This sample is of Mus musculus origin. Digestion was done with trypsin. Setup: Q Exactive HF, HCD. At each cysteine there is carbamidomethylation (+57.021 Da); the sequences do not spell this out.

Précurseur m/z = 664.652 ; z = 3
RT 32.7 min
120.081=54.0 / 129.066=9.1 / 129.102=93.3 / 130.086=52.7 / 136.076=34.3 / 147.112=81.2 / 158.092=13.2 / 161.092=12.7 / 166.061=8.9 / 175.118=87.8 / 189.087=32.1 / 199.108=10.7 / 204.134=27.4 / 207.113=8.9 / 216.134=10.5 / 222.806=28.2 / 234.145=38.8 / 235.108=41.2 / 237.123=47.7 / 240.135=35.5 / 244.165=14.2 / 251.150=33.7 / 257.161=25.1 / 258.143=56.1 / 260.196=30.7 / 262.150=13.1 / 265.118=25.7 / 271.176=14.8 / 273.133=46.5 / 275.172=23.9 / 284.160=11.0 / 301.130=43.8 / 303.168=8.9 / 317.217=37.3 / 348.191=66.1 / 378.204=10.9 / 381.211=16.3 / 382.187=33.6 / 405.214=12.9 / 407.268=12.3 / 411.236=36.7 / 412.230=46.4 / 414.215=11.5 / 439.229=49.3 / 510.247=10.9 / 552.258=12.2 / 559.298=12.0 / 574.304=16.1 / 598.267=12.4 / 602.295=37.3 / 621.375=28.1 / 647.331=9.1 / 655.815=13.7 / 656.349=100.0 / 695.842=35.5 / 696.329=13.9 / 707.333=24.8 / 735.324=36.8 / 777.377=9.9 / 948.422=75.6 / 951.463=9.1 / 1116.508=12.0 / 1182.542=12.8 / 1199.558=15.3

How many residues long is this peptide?
16 residues long.

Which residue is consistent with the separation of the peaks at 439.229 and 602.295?
Subtraction gives 163.066, which matches the residue mass of tyrosine (Y) (163.063).

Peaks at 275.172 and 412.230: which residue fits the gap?
Measured gap 137.058 versus residue mass 137.059: a match to histidine (H).

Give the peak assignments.
y1 +K at 147.112 | y2 +Q at 275.172 | y3 +H at 412.230 | y4 +F at 559.298 | y5 +P at 656.349 | y11^2 at 695.842 | y12^2 +Y at 777.377 | b2 +TS at 189.087 | b4 +LH at 439.229 | b5 +Y at 602.295 | b10 at 1199.558 | y1-18 at 129.102 | y1-17 at 130.086 | y2-18 at 257.161 | y2-17 at 258.143 | b3-18 at 284.160 | a2 at 161.092 | a4 at 411.236 | HPF internal at 382.187 | LHY internal at 414.215 | PFHQ internal at 510.247 | PESFH internal at 598.267 | PESFHH internal at 735.324 | Imm-F at 120.081 | Imm-Y at 136.076

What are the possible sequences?
TSLHYPESFHHPFHQK - secure